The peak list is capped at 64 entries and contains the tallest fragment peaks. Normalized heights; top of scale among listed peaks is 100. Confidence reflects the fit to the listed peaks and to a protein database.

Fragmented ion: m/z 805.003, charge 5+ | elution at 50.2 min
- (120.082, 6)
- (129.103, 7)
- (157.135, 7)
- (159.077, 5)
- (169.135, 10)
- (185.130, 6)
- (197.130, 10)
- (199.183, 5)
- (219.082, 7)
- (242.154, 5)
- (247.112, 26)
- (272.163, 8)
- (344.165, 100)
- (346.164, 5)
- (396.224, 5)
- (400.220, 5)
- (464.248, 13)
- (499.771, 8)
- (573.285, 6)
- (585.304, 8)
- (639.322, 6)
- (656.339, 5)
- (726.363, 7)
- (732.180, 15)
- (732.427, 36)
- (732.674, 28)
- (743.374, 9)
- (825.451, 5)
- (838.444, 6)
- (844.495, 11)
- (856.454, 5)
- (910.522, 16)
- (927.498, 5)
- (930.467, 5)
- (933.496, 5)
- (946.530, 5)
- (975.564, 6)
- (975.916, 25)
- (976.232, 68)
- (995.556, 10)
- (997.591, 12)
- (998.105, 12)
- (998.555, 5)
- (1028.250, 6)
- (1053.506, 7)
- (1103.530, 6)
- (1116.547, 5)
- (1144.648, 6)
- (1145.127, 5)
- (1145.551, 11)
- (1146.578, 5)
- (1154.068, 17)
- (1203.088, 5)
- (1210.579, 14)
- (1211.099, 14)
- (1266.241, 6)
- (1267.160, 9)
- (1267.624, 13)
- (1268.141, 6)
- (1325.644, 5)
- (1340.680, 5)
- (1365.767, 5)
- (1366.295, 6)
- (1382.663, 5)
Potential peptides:
- SALQNAASIAAM(ox)ILTTETLVAEKPEKEKDTGM(ox)GGGMPPM (45%)
- SALQNAASIAAM(ox)ILTTETLVAEKPEKEKDTGMGGGM(ox)PPM (45%)
Positional isomers that this scan does not fully resolve.
Protein: Chaperonin GroEL (groEL, A0A1M6E6S5); Residues: 501-539; Observed mass: 4019.979 Da
Annotated peaks (top candidate):
  344.165 y3
  247.112 y2
  1145.551 b12
  743.374 b8
  272.163 b3
  585.304 b6
  639.322 b7-NH3
  838.444 b9-H2O
  159.077 b2
  856.454 b9
  927.498 b10
  400.220 b4
  656.339 b7
  1325.644 y25++

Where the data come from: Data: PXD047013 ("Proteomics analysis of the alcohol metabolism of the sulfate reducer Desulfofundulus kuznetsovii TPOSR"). Derived from Desulfofundulus sp. TPOSR. Sample details: strain: TPOSR (DSM 110707); genome: GCF_011393055.1; material: cells; treatment: lactate (20 mM) as electron donor; time: mid-exponential phase. Protein digestion was performed with trypsin. These are HCD spectra acquired on Orbitrap Exploris 480.